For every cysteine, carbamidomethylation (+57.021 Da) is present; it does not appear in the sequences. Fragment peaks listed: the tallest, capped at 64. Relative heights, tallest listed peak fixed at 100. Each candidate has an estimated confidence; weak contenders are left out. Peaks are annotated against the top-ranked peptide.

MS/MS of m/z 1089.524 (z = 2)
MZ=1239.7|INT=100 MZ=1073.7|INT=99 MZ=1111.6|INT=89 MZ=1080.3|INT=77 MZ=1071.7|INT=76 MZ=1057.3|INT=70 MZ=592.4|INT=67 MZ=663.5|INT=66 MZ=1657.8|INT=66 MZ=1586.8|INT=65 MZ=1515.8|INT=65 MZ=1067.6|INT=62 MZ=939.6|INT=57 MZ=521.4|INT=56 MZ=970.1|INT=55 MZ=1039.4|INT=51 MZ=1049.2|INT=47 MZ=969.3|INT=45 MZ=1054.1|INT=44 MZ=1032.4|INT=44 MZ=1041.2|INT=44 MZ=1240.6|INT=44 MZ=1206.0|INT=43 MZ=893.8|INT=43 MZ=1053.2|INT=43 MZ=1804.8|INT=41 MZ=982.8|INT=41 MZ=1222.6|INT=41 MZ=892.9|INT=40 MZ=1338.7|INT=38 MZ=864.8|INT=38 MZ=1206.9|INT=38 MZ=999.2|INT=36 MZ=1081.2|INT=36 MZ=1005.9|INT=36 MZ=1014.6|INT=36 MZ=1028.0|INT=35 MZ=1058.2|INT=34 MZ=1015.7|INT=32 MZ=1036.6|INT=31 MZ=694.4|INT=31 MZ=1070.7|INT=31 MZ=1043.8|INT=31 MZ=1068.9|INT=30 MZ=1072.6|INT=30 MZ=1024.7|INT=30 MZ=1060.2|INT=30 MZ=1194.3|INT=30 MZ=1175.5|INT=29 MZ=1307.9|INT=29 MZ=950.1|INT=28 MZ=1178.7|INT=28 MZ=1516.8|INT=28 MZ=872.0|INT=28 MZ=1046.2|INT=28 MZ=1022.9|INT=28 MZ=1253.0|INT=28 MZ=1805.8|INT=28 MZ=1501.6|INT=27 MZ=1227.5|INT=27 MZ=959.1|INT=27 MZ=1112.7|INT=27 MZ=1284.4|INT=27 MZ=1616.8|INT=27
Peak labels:
521.4,y4
592.4,y5 +A
663.5,y6 +A
1024.7,y9 +M(ox)DV
1111.6,y10 +S
1239.7,y11 +Q
1338.7,y12 +V
1501.6,y13 +Y
1616.8,y14 +D
982.8,y17²⁺ +AFE
939.6,b8
1067.6,b9 +Q
1515.8,b13
1586.8,b14 +A
1657.8,b15 +A
1804.8,b16 +F
1080.3,prec-H2O²⁺
1112.7,y10 M+1
1240.6,y11 M+1
1516.8,b13 M+1
1805.8,b16 M+1
Candidates, best first: {"ITAFEDYVQSM(ox)DVAAFNKI": "99%"}
Modifications: oxidation on M11
Elemental formula: C98H148N22O32S
Theoretical neutral mass: 2177.0351 Da
Bond coverage: 11 of 18
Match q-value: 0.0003
Protein match: Eukaryotic translation elongation factor 1 beta 2 (EEF1B2, F6X756)
Location: 244-262
Protein's organism: Equus caballus
Neutral mass: 2177.033 Da
Residues whose order the peaks leave open: I1-T2, A3-E5, M11-V13, N17-I19

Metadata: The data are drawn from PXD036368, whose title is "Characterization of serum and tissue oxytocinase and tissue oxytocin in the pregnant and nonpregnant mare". Source species: Equus caballus. Protease for the digest: trypsin. Source instrument: Orbitrap Fusion. Low-resolution MS/MS; allow 0.5 m/z on fragment masses.